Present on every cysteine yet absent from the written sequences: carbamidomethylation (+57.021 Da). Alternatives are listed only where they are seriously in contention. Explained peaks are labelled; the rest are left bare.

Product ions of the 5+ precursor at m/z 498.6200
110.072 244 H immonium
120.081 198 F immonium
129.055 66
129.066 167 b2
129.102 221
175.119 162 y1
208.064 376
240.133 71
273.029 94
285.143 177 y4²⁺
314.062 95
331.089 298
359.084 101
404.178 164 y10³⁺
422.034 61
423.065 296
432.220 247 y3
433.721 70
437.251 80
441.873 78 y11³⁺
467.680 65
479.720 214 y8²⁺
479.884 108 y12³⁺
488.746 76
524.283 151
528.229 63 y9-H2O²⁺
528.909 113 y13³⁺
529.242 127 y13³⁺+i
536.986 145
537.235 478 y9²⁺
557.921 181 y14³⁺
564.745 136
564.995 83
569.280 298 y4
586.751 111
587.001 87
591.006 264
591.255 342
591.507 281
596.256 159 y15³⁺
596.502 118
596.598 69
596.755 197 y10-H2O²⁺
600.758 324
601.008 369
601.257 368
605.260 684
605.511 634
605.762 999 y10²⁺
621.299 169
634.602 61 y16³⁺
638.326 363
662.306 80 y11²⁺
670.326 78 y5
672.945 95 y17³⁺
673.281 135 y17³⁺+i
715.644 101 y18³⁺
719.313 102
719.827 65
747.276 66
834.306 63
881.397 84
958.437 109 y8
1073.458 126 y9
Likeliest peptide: AGSEKDDDSFNLHN[Deamidated]SNSTHQER
Match confidence: probable
Monoisotopic mass: 2488.0487 Da | Precursor error: +6.0 ppm | Matched intensity: 42% | Cleavages seen: 16 of 21 | From protein: Vasculin (GPBP1, Q86WP2) | Position in protein: 320-341

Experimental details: The sample originates from Homo sapiens. Digestion: trypsin. Fragmentation method: HCD.